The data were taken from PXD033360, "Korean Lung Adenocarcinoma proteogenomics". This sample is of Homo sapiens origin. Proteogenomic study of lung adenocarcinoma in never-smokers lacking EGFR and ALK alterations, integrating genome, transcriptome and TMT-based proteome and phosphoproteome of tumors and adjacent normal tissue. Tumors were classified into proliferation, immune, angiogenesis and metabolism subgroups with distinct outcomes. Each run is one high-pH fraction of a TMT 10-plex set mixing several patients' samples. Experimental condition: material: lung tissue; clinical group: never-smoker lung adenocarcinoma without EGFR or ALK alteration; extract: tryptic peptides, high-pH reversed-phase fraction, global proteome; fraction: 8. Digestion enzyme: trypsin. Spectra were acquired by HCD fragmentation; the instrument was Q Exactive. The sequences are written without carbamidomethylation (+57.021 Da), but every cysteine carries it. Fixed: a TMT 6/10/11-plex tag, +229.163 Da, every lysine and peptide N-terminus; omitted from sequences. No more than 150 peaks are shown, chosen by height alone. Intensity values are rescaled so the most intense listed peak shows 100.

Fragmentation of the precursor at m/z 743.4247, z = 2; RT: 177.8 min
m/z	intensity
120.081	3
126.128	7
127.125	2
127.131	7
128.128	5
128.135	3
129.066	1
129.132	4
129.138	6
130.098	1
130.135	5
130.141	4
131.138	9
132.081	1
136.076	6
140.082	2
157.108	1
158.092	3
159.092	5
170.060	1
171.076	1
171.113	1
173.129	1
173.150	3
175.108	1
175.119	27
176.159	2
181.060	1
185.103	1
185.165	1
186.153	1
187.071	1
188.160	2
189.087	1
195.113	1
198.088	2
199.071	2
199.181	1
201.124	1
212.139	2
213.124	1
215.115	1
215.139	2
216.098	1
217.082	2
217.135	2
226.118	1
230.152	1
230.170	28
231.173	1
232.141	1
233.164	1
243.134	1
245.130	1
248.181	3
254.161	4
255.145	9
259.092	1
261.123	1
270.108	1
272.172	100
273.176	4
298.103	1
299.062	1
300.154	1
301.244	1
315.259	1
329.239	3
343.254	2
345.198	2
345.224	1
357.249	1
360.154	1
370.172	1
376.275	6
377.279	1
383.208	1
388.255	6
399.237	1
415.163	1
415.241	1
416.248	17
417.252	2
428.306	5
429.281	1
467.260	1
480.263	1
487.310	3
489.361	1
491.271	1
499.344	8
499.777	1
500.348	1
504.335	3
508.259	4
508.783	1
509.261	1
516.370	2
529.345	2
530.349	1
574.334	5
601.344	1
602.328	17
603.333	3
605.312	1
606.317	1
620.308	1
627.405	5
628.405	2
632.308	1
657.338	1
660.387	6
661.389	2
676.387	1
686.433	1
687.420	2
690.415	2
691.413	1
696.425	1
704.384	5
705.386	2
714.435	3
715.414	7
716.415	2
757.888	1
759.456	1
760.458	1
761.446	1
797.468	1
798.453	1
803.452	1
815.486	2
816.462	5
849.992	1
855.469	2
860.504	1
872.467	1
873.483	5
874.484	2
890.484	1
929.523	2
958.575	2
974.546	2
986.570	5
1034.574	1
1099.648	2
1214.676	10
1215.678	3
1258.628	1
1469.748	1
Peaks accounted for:
ion	m/z
reporter ion	126.128
reporter ion	127.125
reporter ion	127.131
reporter ion	128.128
reporter ion	128.135
reporter ion	129.132
reporter ion	129.138
reporter ion	130.135
reporter ion	130.141
reporter ion	131.138
y(1)-H2O+	157.108
y(1)-NH3+	158.092
imm W	159.092
internal GI	171.113
y(1)+	175.119
internal IT	215.139
intact tag	230.170
intact tag isotope	231.173
y(2)-H2O+	254.161
y(2)-NH3+	255.145
y(2)+	272.172
y(2)+ isotope	273.176
y(3)-NH3+	370.172
a(1)+	388.255
b(1)+	416.248
b(1)+ isotope	417.252
a(2)+	574.334
b(2)+	602.328
b(2)+ isotope	603.333
a(3)+	687.420
b(3)+	715.414
b(3)+ isotope	716.415
b(4)-H2O+	798.453
b(4)+	816.462
b(5)-H2O+	855.469
b(5)+	873.483
b(5)+ isotope	874.484
a(6)+	958.575
b(6)+	986.570
b(7)+	1099.648
b(8)+	1214.676
b(8)+ isotope	1215.678
First choice: WWITGILDPR (99%)
Chemical formula: C69[13C]4H109N16[15N]O16
Precursor error: +0.4 ppm
Explained intensity: 69%
Backbone bonds with an ion: 9 of 9
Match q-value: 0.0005
From protein: Acyl-CoA dehydrogenase family member 10 (ACAD10, Q6JQN1)
Location: 825-834
Protein's organism: Homo sapiens
Neutral mass: 1484.835 Da